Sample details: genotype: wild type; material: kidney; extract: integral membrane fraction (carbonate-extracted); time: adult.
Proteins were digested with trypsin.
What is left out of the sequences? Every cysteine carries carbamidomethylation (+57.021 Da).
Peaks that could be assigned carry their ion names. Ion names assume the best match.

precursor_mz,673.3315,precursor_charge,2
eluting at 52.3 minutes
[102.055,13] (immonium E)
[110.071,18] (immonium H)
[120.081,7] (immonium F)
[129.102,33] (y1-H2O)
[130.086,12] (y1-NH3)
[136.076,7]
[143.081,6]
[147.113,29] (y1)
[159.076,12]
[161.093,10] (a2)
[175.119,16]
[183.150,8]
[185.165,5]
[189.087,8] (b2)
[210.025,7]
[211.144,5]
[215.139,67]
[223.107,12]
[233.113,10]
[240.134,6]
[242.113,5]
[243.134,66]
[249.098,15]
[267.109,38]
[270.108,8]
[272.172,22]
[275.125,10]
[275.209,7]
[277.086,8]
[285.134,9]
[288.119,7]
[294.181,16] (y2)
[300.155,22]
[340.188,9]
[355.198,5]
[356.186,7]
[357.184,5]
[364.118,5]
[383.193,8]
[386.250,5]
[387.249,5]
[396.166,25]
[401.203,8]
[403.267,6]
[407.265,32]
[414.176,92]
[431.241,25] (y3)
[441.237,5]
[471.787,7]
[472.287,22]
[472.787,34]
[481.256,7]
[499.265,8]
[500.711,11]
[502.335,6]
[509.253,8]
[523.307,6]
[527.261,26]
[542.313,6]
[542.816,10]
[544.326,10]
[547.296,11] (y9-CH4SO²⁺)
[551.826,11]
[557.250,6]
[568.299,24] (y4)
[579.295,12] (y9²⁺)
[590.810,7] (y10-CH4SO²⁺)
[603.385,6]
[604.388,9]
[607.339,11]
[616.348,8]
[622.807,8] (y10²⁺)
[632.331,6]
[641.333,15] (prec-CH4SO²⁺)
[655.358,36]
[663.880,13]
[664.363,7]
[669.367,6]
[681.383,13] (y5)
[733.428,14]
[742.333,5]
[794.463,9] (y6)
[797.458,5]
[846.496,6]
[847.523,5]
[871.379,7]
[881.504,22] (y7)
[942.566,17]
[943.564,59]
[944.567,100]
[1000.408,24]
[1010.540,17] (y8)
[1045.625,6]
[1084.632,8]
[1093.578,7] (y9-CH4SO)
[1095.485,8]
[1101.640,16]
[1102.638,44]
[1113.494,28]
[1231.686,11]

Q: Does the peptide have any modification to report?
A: Yes, oxidation on M3.

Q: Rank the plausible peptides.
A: TSM[Oxidation]ESLIHHFK [99%]
Probably co-isolated: IEGTPLETVQKK, charge 2, m/z 671.88; its peaks: 243.134 b2 | 275.209 y2 | 300.155 b3 | 401.203 b4 | 403.267 y3 | 502.335 y4 | 603.385 y5 | 942.566 y8